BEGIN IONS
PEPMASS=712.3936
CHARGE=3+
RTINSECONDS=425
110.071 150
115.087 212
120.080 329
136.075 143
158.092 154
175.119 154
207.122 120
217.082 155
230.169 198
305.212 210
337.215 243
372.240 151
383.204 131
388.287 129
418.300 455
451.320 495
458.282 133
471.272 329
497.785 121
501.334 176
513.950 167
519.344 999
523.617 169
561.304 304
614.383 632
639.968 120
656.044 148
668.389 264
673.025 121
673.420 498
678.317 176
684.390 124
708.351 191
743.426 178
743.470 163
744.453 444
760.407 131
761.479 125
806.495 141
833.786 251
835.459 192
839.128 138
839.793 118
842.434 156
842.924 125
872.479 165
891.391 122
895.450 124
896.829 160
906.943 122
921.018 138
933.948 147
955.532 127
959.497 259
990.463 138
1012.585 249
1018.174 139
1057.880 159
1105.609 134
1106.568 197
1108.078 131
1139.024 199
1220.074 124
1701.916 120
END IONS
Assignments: y1 +K[TMTpro] (451.320), y2 +Y (614.383), y3 +E (743.426), y4 +E (872.479), y5 +S (959.497), y6 +F (1106.568), b1 +[TMTpro]-I (418.300), b2 +T (519.344), b4 +PG (673.420), b5 +A (744.453), b13++ (842.924), b2-H2O (501.334), b7-NH3++ (471.272), b8-NH3 (1012.585), int SE (217.082), int PGAR[Deamidated] (383.204), immonium F (120.080), immonium Y (136.075), whole tag (305.212)
Assignment: [TMTpro]-ITPGAR[Deamidated]GAFSEEYK[TMTpro] (confidence 90%)
Precursor error: +1.6 ppm; Share of listed intensity explained: 47%; Backbone bonds with an ion: 10 of 13; Organism: Homo sapiens; Precursor neutral mass: 2134.159 Da; Stretches of unproven order: P3-G4, R6-A8

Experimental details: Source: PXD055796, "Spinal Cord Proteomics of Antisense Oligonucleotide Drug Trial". Derived from Homo sapiens. Recorded for this sample: run type: fraction series; material: spinal cord tissue; extract: high-pH reversed-phase peptide fraction; fraction: 05. Digestion enzyme: trypsin. Recorded with HCD fragmentation (instrument: Orbitrap Astral).